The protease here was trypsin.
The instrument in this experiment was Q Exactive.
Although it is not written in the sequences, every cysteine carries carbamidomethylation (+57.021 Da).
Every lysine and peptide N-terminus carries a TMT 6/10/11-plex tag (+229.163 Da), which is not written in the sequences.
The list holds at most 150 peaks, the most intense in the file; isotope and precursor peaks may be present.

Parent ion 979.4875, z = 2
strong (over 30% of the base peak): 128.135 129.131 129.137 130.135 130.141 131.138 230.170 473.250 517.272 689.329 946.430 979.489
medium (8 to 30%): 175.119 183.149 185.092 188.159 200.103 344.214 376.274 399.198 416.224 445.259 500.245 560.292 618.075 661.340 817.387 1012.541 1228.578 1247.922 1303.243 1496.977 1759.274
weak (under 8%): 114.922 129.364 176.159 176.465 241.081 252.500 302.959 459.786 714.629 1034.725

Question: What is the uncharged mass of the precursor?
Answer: That works out to 1956.960 Da: (m/z − 1.00728) × 2.

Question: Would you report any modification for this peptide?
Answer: The answer is no.

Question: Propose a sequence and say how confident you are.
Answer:
1. NESEQEPLLGDTPGSR (almost certain, 99%)

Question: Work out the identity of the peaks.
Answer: 175.12 [y1 +R], 416.22 [y4 +PGS], 517.27 [y5 +T], 1012.54 [y10], 344.21 [b1 +N], 473.25 [b2 +E], 560.29 [b3 +S], 689.33 [b4 +E], 817.39 [b5 +Q], 946.43 [b6 +E], 399.20 [y4-NH3], 500.25 [y5-NH3], 445.26 [a2], 979.49 [prec 2+], 230.17 [intact tag], 128.14 [reporter ion], 129.13 [reporter ion], 129.14 [reporter ion], 130.14 [reporter ion], 130.14 [reporter ion], 131.14 [reporter ion]